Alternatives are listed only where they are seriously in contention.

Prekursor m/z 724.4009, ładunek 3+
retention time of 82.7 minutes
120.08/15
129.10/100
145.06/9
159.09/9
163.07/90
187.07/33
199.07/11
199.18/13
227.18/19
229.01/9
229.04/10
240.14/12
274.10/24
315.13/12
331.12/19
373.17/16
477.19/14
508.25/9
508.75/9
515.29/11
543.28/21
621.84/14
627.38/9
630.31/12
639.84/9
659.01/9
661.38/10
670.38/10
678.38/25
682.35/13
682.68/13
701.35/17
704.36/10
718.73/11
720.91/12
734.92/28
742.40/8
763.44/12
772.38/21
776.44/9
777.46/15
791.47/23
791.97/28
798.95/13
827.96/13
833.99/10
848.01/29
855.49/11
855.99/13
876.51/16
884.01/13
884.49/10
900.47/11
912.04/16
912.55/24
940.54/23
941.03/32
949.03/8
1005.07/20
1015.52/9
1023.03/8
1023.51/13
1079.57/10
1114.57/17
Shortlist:
* KEDGISAAKDVKLLLLGAGESG (near certain)
Modified residues: none
Elemental formula: C94H163N25O33
Matched intensity: 58%
Measured neutral mass: 2170.181 Da
Fragment annotation: 163.07 [y2+ +SG], 477.19 [y6+], 373.17 [b3+ +KED], 543.28 [b5+ +GI], 630.31 [b6+ +S], 701.35 [b7+ +A], 772.38 [b8+ +A], 900.47 [b9+ +K], 1015.52 [b10+ +D], 508.25 [b10++], 1114.57 [b11+ +V], 621.84 [b12++ +K], 678.38 [b13++ +L], 734.92 [b14++ +L], 791.47 [b15++ +L], 848.01 [b16++ +L], 876.51 [b17++ +G], 912.04 [b18++ +A], 940.54 [b19++ +G], 1005.07 [b20++ +E], 145.06 [y2-H2O+], 274.10 [y3-H2O+], 331.12 [y4-H2O+], 949.03 [y20-NH3++], 240.14 [b2-H2O+], 718.73 [precursor-NH3+++], 187.07 [int GE], 199.18 [int LL-CO], 227.18 [int LL], 315.13 [int GAGE], 791.97 [b15++ isotope], 912.55 [b18++ isotope]

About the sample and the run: The sample was prepared from Homo sapiens. Sample conditions: material: frontal cortex; clinical group: Alzheimer's disease. Proteolytic enzyme: Lys-N. Fragmentation: HCD; instrument: Orbitrap Eclipse.